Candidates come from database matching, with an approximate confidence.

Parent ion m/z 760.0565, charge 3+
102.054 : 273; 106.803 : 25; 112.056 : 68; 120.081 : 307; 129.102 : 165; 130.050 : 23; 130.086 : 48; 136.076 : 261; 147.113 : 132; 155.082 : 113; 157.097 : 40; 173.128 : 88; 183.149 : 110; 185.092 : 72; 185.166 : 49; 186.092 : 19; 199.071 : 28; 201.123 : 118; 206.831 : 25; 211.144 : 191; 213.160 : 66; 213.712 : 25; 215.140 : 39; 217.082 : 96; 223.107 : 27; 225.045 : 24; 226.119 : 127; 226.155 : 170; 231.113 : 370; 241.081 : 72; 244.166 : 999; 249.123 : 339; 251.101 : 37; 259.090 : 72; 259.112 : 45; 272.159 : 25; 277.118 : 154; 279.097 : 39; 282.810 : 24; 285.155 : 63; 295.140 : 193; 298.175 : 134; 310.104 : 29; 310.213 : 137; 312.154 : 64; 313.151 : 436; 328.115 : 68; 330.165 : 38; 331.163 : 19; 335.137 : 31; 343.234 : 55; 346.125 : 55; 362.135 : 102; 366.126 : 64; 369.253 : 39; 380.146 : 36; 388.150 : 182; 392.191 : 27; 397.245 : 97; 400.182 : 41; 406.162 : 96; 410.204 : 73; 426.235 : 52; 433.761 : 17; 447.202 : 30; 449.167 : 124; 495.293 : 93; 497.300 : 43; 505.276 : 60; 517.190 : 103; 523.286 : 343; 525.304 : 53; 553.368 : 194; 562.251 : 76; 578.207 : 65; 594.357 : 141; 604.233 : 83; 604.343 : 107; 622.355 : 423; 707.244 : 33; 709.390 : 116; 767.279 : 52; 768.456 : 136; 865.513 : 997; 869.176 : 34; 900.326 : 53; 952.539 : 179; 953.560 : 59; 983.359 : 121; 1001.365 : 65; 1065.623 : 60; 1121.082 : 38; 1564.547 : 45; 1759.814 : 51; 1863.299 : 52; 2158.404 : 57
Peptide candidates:
#1 EFEESYDTLVLSPGASPLVPK (very strong, 99%)
Modifications: none
Protein match: Coenzyme A disulfide reductase (TPE_2679, S6A585)
Position in protein: 102-122
Neutral mass: 2277.148 Da
Residues whose order the peaks leave open: E1-F2, E4-D7, L9-V10, G14-S16, P17-L18
Assignments:
147.113 y1
244.166 y2
343.234 y3
553.368 y5
768.456 y8
865.513 y9
952.539 y10
1065.623 y11
277.118 b2
406.162 b3
900.326 b7
1001.365 b8
129.102 y1-H2O
130.086 y1-NH3
226.155 y2-H2O
259.112 b2-H2O
388.150 b3-H2O
517.190 b4-H2O
604.233 b5-H2O
767.279 b6-H2O
983.359 b8-H2O
102.054 a1
249.123 a2
155.082 PG internal
157.097 SP-CO internal
173.128 LS-CO internal
183.149 PL-CO internal
185.092 SP internal
185.166 LV-CO internal
199.071 ES-H2O internal
201.123 LS internal
211.144 PL internal
213.160 LV internal
215.140 TL internal
217.082 ES internal
223.107 SY-CO internal
226.119 PGA internal
241.081 EE-H2O internal
251.101 SY internal
259.090 EE internal
279.097 YD internal
298.175 LSP internal
310.213 PLV internal
312.154 DTL-H2O internal
313.151 SPGA internal
328.115 EES-H2O internal
330.165 DTL internal
346.125 EES internal
362.135 ESY-H2O internal
366.126 SYD internal
380.146 ESY internal
397.245 VLSP internal
410.204 PGASP internal
523.286 PGASPL internal
120.081 immonium F
136.076 immonium Y

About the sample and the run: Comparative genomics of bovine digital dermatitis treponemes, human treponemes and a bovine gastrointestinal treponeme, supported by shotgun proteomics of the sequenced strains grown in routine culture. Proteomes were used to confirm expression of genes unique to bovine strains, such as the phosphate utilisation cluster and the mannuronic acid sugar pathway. Proteolytic enzyme: trypsin. Instrument of acquisition: Q Exactive.